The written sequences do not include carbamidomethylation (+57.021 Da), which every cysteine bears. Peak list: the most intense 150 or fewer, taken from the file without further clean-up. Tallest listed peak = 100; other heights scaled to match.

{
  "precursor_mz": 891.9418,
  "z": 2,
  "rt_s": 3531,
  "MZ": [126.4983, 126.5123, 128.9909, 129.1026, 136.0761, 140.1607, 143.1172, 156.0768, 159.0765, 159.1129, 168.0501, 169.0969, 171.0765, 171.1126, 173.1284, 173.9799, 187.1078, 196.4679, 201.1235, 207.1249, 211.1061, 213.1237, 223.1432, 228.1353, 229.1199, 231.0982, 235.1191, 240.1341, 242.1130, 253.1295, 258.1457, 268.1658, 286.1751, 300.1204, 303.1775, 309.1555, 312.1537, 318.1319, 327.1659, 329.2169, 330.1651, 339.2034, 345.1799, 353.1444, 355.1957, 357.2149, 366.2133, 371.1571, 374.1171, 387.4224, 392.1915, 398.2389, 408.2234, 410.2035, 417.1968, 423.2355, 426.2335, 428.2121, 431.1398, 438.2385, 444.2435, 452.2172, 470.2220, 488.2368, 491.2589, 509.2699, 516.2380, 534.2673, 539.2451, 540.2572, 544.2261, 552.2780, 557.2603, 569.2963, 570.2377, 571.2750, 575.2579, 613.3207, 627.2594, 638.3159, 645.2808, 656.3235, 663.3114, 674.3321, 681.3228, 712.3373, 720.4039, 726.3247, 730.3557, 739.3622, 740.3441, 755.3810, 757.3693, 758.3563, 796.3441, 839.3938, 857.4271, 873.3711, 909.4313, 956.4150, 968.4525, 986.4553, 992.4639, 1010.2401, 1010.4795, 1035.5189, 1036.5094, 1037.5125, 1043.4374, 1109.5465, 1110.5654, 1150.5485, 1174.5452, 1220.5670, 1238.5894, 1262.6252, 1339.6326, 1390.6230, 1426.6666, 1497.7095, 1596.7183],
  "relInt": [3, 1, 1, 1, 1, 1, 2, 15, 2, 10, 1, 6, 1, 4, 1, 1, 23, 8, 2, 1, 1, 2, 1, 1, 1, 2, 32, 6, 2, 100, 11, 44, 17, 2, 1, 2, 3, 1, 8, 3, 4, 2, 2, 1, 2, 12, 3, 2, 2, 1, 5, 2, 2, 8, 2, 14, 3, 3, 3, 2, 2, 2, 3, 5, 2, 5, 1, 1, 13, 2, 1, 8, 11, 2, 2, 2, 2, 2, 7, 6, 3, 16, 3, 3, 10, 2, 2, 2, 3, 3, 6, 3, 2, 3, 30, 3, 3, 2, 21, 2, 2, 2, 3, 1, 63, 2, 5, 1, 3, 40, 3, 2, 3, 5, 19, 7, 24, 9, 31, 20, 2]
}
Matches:
  VSVASTEVTIDEEGLPH (firm, 99%)
Modifications: none; Theoretical neutral mass: 1781.8683 Da; Backbone bonds with an ion: 15 of 16; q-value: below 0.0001; From protein: tyrosinase (SMACR_01459, A0A8S8ZTB1); Location: 703-719; Species: Sordaria macrospora; Specificity: one end was not made by the enzyme
Fragment ions: 143.1172 is internal VA-28, 156.0768 is y1, 159.0765 is internal AS, 159.1129 is a2, 169.0969 is b2-18, 171.1126 is internal VA, 173.1284 is internal VT-28, 187.1078 is b2, 201.1235 is internal VT, 211.1061 is internal EV-18, 229.1199 is internal EV, 231.0982 is internal TE, 235.1191 is y2-18, 240.1341 is internal SVA-18, 253.1295 is y2, 258.1457 is internal SVA, 268.1658 is b3-18, 286.1751 is b3, 300.1204 is internal STE-18, 312.1537 is internal TEV-18, 318.1319 is internal STE, 329.2169 is a4, 330.1651 is internal TEV, 339.2034 is b4-18, 345.1799 is internal SVAS, 357.2149 is b4, 366.2133 is y3, 374.1171 is internal DEE, 417.1968 is internal STEV, 423.2355 is y4, 426.2335 is b5-18, 431.1398 is internal DEEG, 444.2435 is b5, 534.2673 is y5-18, 552.2780 is y5, 656.3235 is b7-18, 663.3114 is y6-18, 674.3321 is b7, 681.3228 is y6, 796.3441 is y7, 909.4313 is y8, 992.4639 is y9-18, 1010.4795 is y9, 1109.5465 is y10, 1238.5894 is y11, 1339.6326 is y12, 1426.6666 is y13, 1497.7095 is y14

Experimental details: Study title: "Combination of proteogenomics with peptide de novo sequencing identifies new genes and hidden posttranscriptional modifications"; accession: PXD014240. This sample is of Sordaria macrospora origin. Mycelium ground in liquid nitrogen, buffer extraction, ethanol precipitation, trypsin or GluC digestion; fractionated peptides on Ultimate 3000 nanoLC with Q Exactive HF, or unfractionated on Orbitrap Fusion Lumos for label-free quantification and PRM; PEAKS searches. The sample: strain: R19027 (wild type); genotype: wild type; genome: PRJNA391581; material: mycelium; time: 7 days; medium: BMM liquid medium; method: trypsin digestion, pH 8. The sample was digested using trypsin.